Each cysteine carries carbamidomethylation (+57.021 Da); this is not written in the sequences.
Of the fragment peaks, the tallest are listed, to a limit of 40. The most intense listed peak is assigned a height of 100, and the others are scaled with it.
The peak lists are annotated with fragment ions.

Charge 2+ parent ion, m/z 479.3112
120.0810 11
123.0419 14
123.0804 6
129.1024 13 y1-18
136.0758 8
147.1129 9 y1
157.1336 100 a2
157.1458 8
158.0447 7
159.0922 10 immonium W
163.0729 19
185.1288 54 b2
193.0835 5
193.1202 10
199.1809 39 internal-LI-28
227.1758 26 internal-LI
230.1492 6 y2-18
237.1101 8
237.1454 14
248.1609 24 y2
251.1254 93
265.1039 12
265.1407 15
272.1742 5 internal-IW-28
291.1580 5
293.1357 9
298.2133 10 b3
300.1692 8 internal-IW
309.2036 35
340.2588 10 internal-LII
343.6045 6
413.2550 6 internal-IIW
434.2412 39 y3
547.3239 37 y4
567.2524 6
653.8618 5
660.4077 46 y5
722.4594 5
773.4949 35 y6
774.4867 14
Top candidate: ALIIIWTK
Match probability: 0.99
PTMs: none
Explained intensity: 60%
Backbone bonds with an ion: 6 of 7
Precursor neutral mass: 956.608 Da
Residues the ladder does not order: A1-L2

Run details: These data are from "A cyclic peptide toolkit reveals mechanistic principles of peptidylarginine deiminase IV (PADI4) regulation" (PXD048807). The sample derives from Mus musculus. Recorded for this sample: strain: E14 mouse embryonic stem cells; material: cell lysate; genotype: stable expression of human PADI4; extract: cyclic peptide pull-down. Protease for the digest: trypsin. The instrument was Q Exactive, and the fragmentation method was HCD.